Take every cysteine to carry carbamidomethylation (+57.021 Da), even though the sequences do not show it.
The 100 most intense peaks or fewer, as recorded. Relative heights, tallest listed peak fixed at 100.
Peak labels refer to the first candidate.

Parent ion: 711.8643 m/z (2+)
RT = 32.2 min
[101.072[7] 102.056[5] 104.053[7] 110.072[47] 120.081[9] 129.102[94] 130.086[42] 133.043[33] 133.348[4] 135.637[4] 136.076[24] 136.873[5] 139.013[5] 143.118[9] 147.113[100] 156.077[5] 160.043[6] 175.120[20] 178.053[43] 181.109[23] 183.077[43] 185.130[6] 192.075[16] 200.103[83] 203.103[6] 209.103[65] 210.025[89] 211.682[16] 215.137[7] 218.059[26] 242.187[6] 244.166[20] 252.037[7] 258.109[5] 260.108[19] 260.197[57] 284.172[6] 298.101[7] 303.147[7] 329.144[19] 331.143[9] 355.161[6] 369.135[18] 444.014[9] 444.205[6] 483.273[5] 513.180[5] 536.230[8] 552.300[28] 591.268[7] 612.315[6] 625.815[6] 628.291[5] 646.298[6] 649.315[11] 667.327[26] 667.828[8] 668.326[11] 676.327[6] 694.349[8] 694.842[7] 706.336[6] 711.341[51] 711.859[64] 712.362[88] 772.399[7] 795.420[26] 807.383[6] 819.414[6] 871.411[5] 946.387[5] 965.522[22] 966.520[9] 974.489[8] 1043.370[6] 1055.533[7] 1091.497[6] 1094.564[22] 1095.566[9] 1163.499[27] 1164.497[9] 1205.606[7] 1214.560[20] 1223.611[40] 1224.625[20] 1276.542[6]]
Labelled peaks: y1 147.11, y2 260.20, y4 552.30, y5 667.33, y6 795.42, y8 965.52, y8++ 483.27, y9 1094.56, y10 1223.61, y10++ 612.32, y11++ 676.33, b2 200.10, b3 329.14, b6 628.29, b8 871.41, b10 1163.50, y1-H2O 129.10, y1-NH3 130.09, y2-H2O 242.19, y5-H2O 649.32, y10-H2O 1205.61, b2-NH3 183.08, precursor++ 711.86, internal QE 258.11, internal KDYE 536.23, Q immonium 101.07, E immonium 102.06, Y immonium 136.08, y5 13C 668.33, precursor++ 13C 712.36, y8 13C 966.52, y9 13C 1095.57, b10 13C 1164.50, y10 13C 1224.63
Peptide: AQEEGIKDYEIK 90%
Mods: none
Elemental formula: C62H99N15O23
Theoretical neutral mass: 1421.7038 Da
Precursor error: +7.2 ppm
Matched intensity: 56%
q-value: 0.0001
Order not shown by the fragments: G5-I6, Y9-E10

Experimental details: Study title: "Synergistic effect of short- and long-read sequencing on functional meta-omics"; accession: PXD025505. Proteins co-extracted from frozen feces (Qiagen AllPrep, APP buffer precipitation); 1 µg run into one SDS gel band, in-gel reduction, alkylation and trypsin digestion; nanoLC-MS/MS with a 120 min gradient on a Q Exactive HF, data-dependent top-10. Experimental condition: organism: human gut metagenome; material: feces; clinical group: healthy; extract: protein fraction from sequential DNA/RNA/protein extraction, in-gel tryptic digest. Enzyme: trypsin. Spectrometer: Q Exactive HF.